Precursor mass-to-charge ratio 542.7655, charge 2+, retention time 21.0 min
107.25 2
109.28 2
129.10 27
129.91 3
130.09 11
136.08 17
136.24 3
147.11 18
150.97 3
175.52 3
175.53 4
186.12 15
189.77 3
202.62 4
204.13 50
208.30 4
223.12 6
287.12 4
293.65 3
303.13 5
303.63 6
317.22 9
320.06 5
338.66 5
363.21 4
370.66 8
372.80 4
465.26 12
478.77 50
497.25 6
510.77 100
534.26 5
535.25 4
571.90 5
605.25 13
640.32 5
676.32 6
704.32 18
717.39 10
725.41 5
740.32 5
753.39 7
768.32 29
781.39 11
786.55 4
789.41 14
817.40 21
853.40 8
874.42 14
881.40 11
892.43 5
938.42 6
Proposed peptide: M(+15.99)RPGM(+15.99)YIGK (prob. 99%)
Mods: oxidation on M1 and oxidation on M5
Formula: C46H77N13O13S2
Monoisotopic mass: 1083.5205 Da
Precursor error: -3.8 ppm
Bonds covered: 5 of 8
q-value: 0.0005
Protein match: DNA topoisomerase (ATP-hydrolyzing) (Fjoh_2473, A5FH12)
Protein positions: 23-31
Organism: Flavobacterium johnsoniae
Annotated peaks: {"y1-H2O+": 129.10, "y1-NH3+": 130.09, "Imm-Y": 136.08, "y1+": 147.11, "y2-H2O+": 186.12, "y2+": 204.13, "b2-NH3+": 287.12, "b5++": 303.13, "y3+": 317.22, "p-CH4SO++": 510.77, "p-NH3++": 534.26, "b5+": 605.25, "b6-CH4SO+": 704.32, "y7-CH4SO+": 717.39, "a6+": 740.32, "b6+": 768.32, "y7+": 781.39, "b7-CH4SO+": 817.40, "a7+": 853.40, "b8-CH4SO+": 874.42, "b7+": 881.40, "b8+": 938.42}

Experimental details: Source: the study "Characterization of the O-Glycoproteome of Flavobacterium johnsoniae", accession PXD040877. Biological source: Flavobacterium johnsoniae UW101. Experimental condition: strain: UW101; extract: SDS-PAGE gel bands, trypsin digest. Protein digestion was performed with trypsin. Spectra were acquired on Orbitrap Fusion Lumos.